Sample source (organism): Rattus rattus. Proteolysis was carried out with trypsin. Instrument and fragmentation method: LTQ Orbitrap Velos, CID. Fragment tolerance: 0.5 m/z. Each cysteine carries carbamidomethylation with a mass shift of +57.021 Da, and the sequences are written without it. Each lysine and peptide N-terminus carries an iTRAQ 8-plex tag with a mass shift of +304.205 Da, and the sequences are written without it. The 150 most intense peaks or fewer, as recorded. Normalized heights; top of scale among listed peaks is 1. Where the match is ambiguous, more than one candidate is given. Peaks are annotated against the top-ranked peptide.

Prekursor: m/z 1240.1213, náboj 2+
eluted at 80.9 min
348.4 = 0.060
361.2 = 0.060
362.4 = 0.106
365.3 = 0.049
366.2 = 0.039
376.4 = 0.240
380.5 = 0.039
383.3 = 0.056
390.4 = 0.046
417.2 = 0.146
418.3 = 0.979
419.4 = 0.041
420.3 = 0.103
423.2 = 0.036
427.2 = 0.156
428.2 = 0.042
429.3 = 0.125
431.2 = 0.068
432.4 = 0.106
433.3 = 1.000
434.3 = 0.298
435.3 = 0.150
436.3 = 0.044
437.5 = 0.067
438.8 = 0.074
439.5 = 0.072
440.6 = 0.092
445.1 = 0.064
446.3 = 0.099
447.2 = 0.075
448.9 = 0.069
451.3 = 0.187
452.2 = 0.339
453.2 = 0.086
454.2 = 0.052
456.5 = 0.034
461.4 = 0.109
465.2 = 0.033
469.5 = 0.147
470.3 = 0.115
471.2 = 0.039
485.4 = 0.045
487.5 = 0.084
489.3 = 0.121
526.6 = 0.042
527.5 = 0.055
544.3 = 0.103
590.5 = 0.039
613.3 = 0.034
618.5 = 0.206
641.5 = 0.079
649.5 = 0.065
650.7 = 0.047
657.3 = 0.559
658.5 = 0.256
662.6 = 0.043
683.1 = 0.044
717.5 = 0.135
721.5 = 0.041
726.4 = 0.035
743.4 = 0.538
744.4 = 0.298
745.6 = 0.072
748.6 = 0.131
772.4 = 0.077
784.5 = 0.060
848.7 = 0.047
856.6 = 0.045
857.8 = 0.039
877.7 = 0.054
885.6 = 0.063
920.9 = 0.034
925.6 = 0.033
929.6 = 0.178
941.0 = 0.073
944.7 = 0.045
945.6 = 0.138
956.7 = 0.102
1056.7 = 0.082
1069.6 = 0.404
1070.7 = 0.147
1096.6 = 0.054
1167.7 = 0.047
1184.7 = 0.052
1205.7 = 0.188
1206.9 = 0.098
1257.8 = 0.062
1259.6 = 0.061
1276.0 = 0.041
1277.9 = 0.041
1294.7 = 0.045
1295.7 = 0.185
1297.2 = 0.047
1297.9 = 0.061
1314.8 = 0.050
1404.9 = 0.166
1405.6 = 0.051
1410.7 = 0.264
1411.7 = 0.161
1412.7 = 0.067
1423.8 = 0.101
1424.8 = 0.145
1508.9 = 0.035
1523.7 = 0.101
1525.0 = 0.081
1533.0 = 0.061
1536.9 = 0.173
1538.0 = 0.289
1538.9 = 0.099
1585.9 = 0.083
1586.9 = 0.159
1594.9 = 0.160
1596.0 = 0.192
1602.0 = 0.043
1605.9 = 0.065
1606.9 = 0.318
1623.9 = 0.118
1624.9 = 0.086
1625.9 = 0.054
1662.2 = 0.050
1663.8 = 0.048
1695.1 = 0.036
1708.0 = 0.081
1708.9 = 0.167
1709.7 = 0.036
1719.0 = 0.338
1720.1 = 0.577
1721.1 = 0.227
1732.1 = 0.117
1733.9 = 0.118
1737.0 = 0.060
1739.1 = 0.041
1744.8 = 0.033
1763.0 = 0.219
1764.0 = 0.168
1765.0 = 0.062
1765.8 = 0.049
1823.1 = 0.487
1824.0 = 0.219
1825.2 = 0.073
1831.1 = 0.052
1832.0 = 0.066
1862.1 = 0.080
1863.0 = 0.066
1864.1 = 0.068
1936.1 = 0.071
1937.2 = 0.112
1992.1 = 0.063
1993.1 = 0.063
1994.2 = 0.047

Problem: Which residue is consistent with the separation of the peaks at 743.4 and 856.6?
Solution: A residue mass of 113.1, that of leucine or isoleucine (L/I), matches the observed gap of 113.2.

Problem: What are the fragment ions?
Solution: 361.2 (y(3)), 390.4 (a(1)), 418.3 (y(4)), 419.4 (y(4) iso1), 461.4 (a(2)), 489.3 (b(2)), 590.5 (a(3)), 618.5 (b(3)), 717.5 (b(4)), 726.4 (y(7)-NH3), 743.4 (y(7)), 744.4 (y(7) iso1), 856.6 (y(8)), 925.6 (y(9)-H2O), 929.6 (b(6)-H2O), 1056.7 (y(10)), 1205.7 (b(8)), 1257.8 (y(11)-NH3), 1423.8 (b(9)), 1508.9 (a(10)), 1533.0 (y(13)), 1536.9 (b(10)), 1605.9 (b(11)-H2O), 1623.9 (b(11)), 1624.9 (b(11) iso1), 1719.0 (b(12)-H2O), 1737.0 (b(12)), 1744.8 (y(15)-H2O), 1763.0 (y(15)), 1764.0 (y(15) iso1), 1862.1 (y(16)), 1863.0 (y(16) iso1)

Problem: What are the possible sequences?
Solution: LAEVTEEEW(diox)LSIPEVGDAR
Assignment confidence: 90%
Also possible: n/a